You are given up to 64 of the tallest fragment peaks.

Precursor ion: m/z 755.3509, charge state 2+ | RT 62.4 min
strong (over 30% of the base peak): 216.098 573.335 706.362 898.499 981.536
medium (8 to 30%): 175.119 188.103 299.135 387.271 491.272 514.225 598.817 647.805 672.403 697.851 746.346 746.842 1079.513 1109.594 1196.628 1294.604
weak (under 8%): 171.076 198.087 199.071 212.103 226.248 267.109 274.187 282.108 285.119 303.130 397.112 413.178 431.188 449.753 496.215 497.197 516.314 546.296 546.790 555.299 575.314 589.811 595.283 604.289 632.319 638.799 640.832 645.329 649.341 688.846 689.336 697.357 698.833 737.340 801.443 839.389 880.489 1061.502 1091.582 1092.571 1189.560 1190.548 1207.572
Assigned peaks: 898.499 y8, 216.098 b2, 706.362 prec-H3PO4++, 573.335 y5, 981.536 y9-H3PO4, 514.225 b5-H3PO4, 647.805 y11++, 188.103 a2, 746.842 prec-NH3++, 746.346 prec-H2O++, 672.403 y6, 175.119 y1, 491.272 y9-H3PO4++, 1294.604 y11, 1079.513 y9, 387.271 y3, 598.817 y11-H3PO4++, 1196.628 y11-H3PO4, 1109.594 y10-H3PO4, 413.178 b4-H2O, 1190.548 y10-NH3, 198.087 b2-H2O, 274.187 y2, 801.443 y7, 649.341 y12-H3PO4++, 839.389 b8-H3PO4, 449.753 y8++, 285.119 b3-H2O, 397.112 internal-SQT[Phospho], 1061.502 y9-H2O, 604.289 y10++, 431.188 b4, 555.299 y10-H3PO4++, 595.283 y10-H2O++, 516.314 y4, 199.071 b2-NH3, 1189.560 y10-H2O, 303.130 b3, 638.799 y11-H2O++, 1207.572 y10, 880.489 y8-H2O
Rank 1: NTSQT[Phospho]PEVGELVR
Confidence in the match: high
Formula: C59H101N18O26P
Share of listed intensity explained: 83%
Bond coverage: 11 of 12
Stretches of unproven order: N1-T2

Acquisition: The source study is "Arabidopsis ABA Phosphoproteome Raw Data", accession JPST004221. Taxonomy: Arabidopsis thaliana. Sample details: strain: Col-0; genotype: wild type; material: root; treatment: abscisic acid (ABA); dose: 50 µM; time: 0 min; extract: phosphopeptide enrichment (HAMMOC). enzyme=trypsin. Spectra from Q Exactive, fragmentation method HCD.